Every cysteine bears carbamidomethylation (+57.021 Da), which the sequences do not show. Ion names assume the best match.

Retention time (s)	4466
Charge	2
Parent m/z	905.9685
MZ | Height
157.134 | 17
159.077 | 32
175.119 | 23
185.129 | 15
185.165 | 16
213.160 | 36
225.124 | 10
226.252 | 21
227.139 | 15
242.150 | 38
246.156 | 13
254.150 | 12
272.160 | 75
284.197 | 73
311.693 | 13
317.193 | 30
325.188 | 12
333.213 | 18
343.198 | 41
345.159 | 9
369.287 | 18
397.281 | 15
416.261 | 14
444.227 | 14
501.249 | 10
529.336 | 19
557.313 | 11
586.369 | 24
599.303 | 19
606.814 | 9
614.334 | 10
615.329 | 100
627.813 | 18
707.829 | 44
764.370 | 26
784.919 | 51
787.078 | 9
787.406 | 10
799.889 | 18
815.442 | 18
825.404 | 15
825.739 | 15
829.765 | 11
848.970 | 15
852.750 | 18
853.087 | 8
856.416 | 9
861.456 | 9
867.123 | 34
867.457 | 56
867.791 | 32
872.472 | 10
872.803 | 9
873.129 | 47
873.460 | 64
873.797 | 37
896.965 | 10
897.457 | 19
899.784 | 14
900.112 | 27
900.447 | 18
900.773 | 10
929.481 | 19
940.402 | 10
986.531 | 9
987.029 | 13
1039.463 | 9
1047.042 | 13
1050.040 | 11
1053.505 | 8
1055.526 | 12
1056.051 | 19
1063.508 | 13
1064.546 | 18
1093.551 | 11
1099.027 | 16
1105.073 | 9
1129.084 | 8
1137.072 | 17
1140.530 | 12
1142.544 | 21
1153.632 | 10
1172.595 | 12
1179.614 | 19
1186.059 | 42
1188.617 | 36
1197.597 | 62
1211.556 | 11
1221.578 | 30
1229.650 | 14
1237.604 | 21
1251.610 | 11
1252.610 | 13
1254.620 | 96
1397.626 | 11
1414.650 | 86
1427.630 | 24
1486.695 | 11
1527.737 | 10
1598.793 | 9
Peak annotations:
- 175.119: y1 +R
- 246.156: y2 +A
- 317.193: y3 +A
- 416.261: y4 +V
- 586.369: y6 +GL
- 815.442: y9 +GGD
- 929.481: y10 +N
- 1197.597: y13 +PGN
- 599.303: y13++
- 1254.620: y14 +G
- 627.813: y14++
- 1414.650: y15 +C
- 707.829: y15++
- 1527.737: y16 +I
- 764.370: y16++
- 799.889: y17++ +A
- 213.160: b2 +VL
- 284.197: b3 +A
- 397.281: b4 +I
- 557.313: b5 +C
- 614.334: b6 +G
- 1397.626: y15-NH3
- 185.165: a2
- 369.287: a4
- 896.965: parent-H2O++
- 897.457: parent-NH3++
- 242.150: internal-VAA
- 345.159: internal-AIC
Suggested sequence: VLAICGPGNNGGDGLVAAR
Estimated confidence: 99%
Other contenders: none found
Mods: only the fixed ones; Molecular formula: C75H127N25O25S; Precursor error: +3.8 ppm; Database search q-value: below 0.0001

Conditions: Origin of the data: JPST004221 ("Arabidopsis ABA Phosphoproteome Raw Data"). Taxonomy: Arabidopsis thaliana. Experimental condition: strain: Col-0; genotype: wild type; material: shoot; treatment: abscisic acid (ABA); dose: 50 µM; time: 90 min; extract: phosphopeptide enrichment (HAMMOC). Digested with trypsin. How were the spectra acquired? On Q Exactive, using HCD.